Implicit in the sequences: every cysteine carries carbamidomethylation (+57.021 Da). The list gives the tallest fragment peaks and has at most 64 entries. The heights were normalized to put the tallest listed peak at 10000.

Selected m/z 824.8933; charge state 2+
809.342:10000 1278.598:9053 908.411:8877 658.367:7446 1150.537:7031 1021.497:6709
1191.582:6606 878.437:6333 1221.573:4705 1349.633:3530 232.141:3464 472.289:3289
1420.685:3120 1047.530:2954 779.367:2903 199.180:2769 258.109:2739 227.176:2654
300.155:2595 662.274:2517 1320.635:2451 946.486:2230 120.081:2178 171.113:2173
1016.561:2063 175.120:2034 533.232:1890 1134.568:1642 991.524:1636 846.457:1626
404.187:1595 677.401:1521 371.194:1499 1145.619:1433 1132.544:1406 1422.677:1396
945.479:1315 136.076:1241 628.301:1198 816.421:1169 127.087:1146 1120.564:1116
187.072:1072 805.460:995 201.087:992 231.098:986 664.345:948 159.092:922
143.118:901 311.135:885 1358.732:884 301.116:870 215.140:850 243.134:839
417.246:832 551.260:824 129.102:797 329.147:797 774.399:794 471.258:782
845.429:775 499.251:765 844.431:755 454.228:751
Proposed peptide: LGEAGAELVFEEGDGR
Estimated probability: 0.99
Other contenders: none
Precursor error: -1.2 ppm; Bond coverage: 13 of 15; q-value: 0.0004; Neutral mass: 1647.772 Da
What each peak is: y7 (809.342), y12 (1278.598), y8 (908.411), y10 (1150.537), y9 (1021.497), y11 (1221.573), y13 (1349.633), y2 (232.141), internal-GEA (258.109), b3 (300.155), y6 (662.274), immonium F (120.081), b2 (171.113), y1 (175.120), y5 (533.232), y4 (404.187), b4 (371.194), internal-GE (187.072), internal-EA (201.087), a2 (143.118), internal-EL-CO (215.140), internal-EL (243.134), internal-EAGA (329.147), a6 (471.258), b6 (499.251)

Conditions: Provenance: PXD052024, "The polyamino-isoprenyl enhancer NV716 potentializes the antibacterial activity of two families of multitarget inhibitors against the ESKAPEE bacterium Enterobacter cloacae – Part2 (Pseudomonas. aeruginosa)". The sample comes from Pseudomonas aeruginosa BWHPSA046. Sample details: strain: PAO1; material: total cell lysate; extract: streptavidin enrichment of desthiobiotin-clicked proteins. The proteins had been digested by trypsin. Spectra from Q Exactive Plus. The software merged each recognised isotope cluster into one peak at charge 1.